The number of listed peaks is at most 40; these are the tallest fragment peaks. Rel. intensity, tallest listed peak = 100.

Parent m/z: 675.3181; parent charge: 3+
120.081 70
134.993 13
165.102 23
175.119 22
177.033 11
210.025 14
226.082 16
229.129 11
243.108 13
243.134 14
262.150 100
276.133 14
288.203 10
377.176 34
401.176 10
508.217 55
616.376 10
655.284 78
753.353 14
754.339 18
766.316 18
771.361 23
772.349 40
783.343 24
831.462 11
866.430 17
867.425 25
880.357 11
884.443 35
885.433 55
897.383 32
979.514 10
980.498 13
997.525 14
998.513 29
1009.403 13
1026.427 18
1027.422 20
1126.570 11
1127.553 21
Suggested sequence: EQ(deam)IREDILENQFMDSR
Chance of being right: 55%
Runners-up: EQIREDILENQFMDSR picked at isotope +1, 40%
The 1 Da shift has two readings: isotope or deamidation.
Source protein: Glutathione S-transferase Mu 2 (GSTM2, P28161) | Protein positions: 93-108 | Organism: Homo sapiens | Precursor neutral mass: 2022.932 Da
Assignments under the best match:
ion	m/z
imm. F	120.081
y1+	175.119
internal NQ	243.108
internal Q(deam)I	243.134
y2+	262.150
internal QF	276.133
y3+	377.176
internal RED	401.176
y4+	508.217
y5+	655.284
b6-H2O+	754.339
y6-NH3+	766.316
b6+	772.349
y6+	783.343
b7-H2O+	867.425
y7-NH3+	880.357
b7+	885.433
y7+	897.383
b8-H2O+	980.498
b8+	998.513
y8-NH3+	1009.403
y8+	1026.427
y8+ isotope	1027.422
b9+	1127.553

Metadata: The sample material stems from Homo sapiens. Affinity purification of tagged Nematostella GW182 constructs (full length, CED domain, CED tryptophan-to-alanine mutant, CED deletion, DNAJ fragment) or GST from HEK293 cell lysates, followed by LC-MS/MS on a Q Exactive. Conditions of this sample: strain: HEK293; material: cells; method: affinity purification LC-MS/MS, Q Exactive; treatment: Nematostella GW182 full-length bait. Enzymatic digestion was performed using trypsin. Fragmented using HCD.